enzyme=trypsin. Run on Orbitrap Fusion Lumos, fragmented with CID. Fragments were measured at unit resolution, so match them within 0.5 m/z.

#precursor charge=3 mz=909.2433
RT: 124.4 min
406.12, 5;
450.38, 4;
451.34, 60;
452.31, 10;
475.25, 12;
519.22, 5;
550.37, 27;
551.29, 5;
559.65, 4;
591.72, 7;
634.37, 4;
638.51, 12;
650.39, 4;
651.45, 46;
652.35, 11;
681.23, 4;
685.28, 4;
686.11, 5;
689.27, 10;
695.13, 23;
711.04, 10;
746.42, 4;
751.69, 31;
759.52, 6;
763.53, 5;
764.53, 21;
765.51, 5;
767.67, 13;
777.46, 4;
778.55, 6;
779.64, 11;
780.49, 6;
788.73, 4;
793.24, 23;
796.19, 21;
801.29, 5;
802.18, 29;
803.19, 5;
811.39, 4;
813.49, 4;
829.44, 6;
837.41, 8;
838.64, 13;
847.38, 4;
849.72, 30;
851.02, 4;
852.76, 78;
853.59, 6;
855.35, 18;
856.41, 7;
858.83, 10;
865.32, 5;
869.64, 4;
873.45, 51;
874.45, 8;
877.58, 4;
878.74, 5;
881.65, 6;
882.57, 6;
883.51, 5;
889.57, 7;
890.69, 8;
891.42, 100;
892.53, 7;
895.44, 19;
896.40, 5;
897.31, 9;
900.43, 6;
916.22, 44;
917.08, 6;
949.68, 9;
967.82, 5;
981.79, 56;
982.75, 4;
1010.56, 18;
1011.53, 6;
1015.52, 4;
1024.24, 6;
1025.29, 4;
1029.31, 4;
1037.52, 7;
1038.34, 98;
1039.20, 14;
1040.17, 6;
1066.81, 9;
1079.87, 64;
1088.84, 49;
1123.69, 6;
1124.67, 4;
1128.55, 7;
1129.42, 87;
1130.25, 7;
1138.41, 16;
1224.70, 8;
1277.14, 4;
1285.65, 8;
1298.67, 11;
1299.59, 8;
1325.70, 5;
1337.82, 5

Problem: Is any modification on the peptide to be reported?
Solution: Yes - a TMTpro tag on the N-terminus, a TMTpro tag on K2 and a TMTpro tag on K17.

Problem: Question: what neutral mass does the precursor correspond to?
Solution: Mass (neutral) 2724.708 Da, computed as (m/z − 1.00728) × 3.

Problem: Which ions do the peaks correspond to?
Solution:
- 451.34: y1 +K[TMTpro]
- 550.37: y2 +V
- 651.45: y3 +T
- 764.53: y4 +L
- 895.44: y5 +M
- 1010.56: y6 +D
- 1123.69: y7 +L
- 1224.70: y8 +T
- 1337.82: y9 +L
- 949.68: b3 +[TMTpro]-VK[TMTpro]I
- 475.25: b3^2
- 638.51: b7^2
- 695.13: b8^2 +I
- 751.69: b9^2 +L
- 802.18: b10^2 +T
- 858.83: b11^2 +L
- 916.22: b12^2 +D
- 981.79: b13^2 +M
- 1038.34: b14^2 +L
- 1088.84: b15^2 +T
- 1138.41: b16^2 +V
- 634.37: y3-NH3
- 877.58: y5-H2O
- 767.67: y11-H2O^2
- 796.19: y12-H2O^2
- 793.24: b10-H2O^2
- 849.72: b11-H2O^2
- 1079.87: b15-H2O^2
- 1129.42: b16-H2O^2
- 452.31: y1 M+1
- 551.29: y2 M+1
- 652.35: y3 M+1
- 765.51: y4 M+1
- 896.40: y5 M+1
- 1011.53: y6 M+1
- 1124.67: y7 M+1

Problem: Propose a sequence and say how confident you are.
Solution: {"[TMTpro]-VK[TMTpro]IPAGTILTLDMLTVK[TMTpro]": 0.99}

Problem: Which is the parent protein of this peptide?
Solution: N-acetylneuraminate-9-phosphate synthase (Nans, A0A8I6GKW3), residues 299 to 315 (not unique: other genes encoding it, 1).